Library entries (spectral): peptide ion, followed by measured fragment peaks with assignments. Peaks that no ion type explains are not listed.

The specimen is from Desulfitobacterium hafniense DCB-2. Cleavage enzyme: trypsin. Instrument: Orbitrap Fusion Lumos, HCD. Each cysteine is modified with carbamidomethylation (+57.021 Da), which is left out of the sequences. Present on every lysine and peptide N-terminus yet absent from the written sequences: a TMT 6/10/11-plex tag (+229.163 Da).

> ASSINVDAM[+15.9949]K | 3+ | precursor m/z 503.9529
186.1239	105	internal NV-CO
214.1192	43	internal NV
215.1030	64	internal VD
228.1348	43	internal IN
230.1608	120	y2-CH4SO 2+
230.1707	504	cleaved tag
262.1599	48	y2 2+
265.6793	57	y3-CH4SO 2+
273.2132	70	a1
297.6784	20	y3 2+
301.2082	110	b1
329.1463	42	internal NVD
370.2307	20	b2-H2O
376.2771	713	y1
388.2408	167	b2
447.2779	136	a3
457.2627	205	b3-H2O
459.3147	340	y2-CH4SO
475.2731	999	b3
523.3129	192	y2
530.3520	388	y3-CH4SO
560.3627	186	a4
570.3471	97	b4-H2O
588.3579	495	b4
594.3504	154	y3
645.3793	352	y4-CH4SO
674.4061	94	a5
691.3661	25	y4-H2O
702.4009	915	b5
709.3779	165	y4
744.4478	42	y5-CH4SO
773.4750	19	a6
801.4725	30	b6
808.4486	22	y5
899.4682	34	b7-NH3
916.4962	63	b7
Estimated probability: 99%

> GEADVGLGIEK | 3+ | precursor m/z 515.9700
102.0552	16	imm E
143.1183	230	internal GL-CO
171.1133	61	internal GL
228.1350	25	internal GLG
230.1709	179	cleaved tag
244.1585	31	y2-H2O 2+
287.1927	17	b1
376.2776	398	y1
388.2413	33	a2
416.2364	102	b2
459.2792	22	a3
487.2742	79	b3
487.3103	104	y2-H2O
505.3211	905	y2
530.3165	49	y8 2+
584.2912	22	b4-H2O
602.3015	999	b4
618.4058	120	y3
657.4176	17	y4-H2O
673.3757	45	a5
675.4275	435	y4
701.3705	197	b5
730.3970	30	a6
740.3818	30	b6-H2O
758.3920	982	b6
788.5126	20	y5
843.4819	74	a7
845.5341	24	y6
871.4772	103	b7
900.5041	13	a8
928.4990	271	b8
Estimated probability: 99%

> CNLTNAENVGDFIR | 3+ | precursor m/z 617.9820
102.0553	124	imm E
120.0812	229	imm F
158.0929	96	y1-NH3
175.1196	417	y1
230.1710	852	cleaved tag
271.1773	94	y2-NH3
272.1251	76	internal VGD
288.2043	57	y2
315.1313	62	internal NAE
320.1253	84	internal GDF
362.2069	64	a1
390.2026	125	b1
418.2485	64	y3-NH3
435.2730	474	y3
476.2518	101	a2
504.2460	999	b2
550.3001	81	y4
589.3353	230	a3
607.3217	638	y5
700.3672	216	b4-H2O
706.3906	174	y6
718.3712	249	b4
803.4059	95	y7-NH3
820.4327	409	y7
832.4207	390	b5
903.4568	160	b6
932.4567	75	y8-NH3
949.4747	156	y8
1020.5135	84	y9
1032.5017	85	b7
1134.5543	79	y10
1135.5625	89	y10 iso1
Estimated probability: 99%

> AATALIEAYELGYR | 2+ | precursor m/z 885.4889
112.0873	33	imm R-NH3
136.0762	379	imm Y
155.0821	29	internal AT-H2O
158.0929	118	y1-NH3
173.0926	41	internal AT
175.1195	422	y1
193.0978	131	internal GY-CO
199.1813	39	internal LI-CO
207.1135	55	internal AY-CO
221.0928	41	internal GY
226.1194	73	internal ATA-H2O
227.1761	31	internal LI
230.1710	847	cleaved tag
235.1085	67	internal AY
243.1349	101	internal IE
244.1301	39	internal ATA
265.1193	41	internal YE-CO
273.2134	357	a1
286.1775	42	internal TAL
293.1143	95	internal YE
301.2086	562	b1
314.1724	66	internal IEA
321.1571	134	y2-NH3
338.1835	57	y2
344.2511	164	a2
357.2148	68	internal ATAL
364.1517	94	internal EAY
372.2462	361	b2
378.1788	140	y3-NH3
395.2054	120	y3
427.2570	56	internal ALIE
445.2992	120	a3
455.2837	58	b3-H2O
473.2945	432	b3
491.2636	113	y4-NH3
493.1948	39	internal EAYE
508.2900	496	y4
516.3370	111	a4
526.3208	76	b4-H2O
544.3320	714	b4
620.3072	33	y5-NH3
629.4210	85	a5
637.3332	93	y5
657.4162	999	b5
742.5068	29	a6
770.5007	371	b6
800.3965	94	y6
871.4340	516	y7
871.5474	42	a7
876.4844	55	precursor-H2O 2+
899.5440	511	b7
970.5810	410	b8
982.4662	43	y8-H2O
1000.4773	253	y8
1105.6500	37	a9
1113.5613	316	y9
1133.6437	88	b9
1226.6459	310	y10
1262.6873	128	b10
1297.6835	288	y11
1375.7770	34	b11
1380.7238	28	y12-H2O
1398.7311	331	y12
1469.7681	421	y13
Estimated probability: 99%